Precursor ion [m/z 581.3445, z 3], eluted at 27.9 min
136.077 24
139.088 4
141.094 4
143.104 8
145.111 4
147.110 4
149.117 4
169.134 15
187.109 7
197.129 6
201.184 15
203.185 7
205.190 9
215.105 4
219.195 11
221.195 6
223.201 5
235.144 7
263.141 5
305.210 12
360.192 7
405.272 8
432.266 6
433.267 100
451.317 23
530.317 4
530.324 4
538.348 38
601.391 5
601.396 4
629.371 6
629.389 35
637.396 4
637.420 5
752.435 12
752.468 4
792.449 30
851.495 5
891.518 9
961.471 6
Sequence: [+304.2054]-QPVYVVDVSK[+304.2054] (prob. 99%)
Modifications: an iTRAQ 8-plex tag on the N-terminus and an iTRAQ 8-plex tag on K10
Bond coverage: 9 of 9
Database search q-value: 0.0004
Neutral mass: 1741.012 Da
Identified fragments: 451.317 (y1), 538.348 (y2), 637.420 (y3), 752.435 (y4), 851.495 (y5), 433.267 (b1), 530.324 (b2), 629.389 (b3), 792.449 (b4), 891.518 (b5), 405.272 (a1), 601.396 (a3), 169.134 (int PV-CO), 187.109 (int VS), 197.129 (int PV), 360.192 (int PVY), 136.077 (imm Y), 305.210 (intact tag)

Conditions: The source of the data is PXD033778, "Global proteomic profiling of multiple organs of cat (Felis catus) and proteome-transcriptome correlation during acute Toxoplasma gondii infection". Organism(s): Felis catus. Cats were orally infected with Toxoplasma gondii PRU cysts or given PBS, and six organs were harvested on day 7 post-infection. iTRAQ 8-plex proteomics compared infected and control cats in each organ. Experimental condition: time: 7 days post-infection. The proteins underwent trypsin digestion. Mass spectrometer: TripleTOF 5600.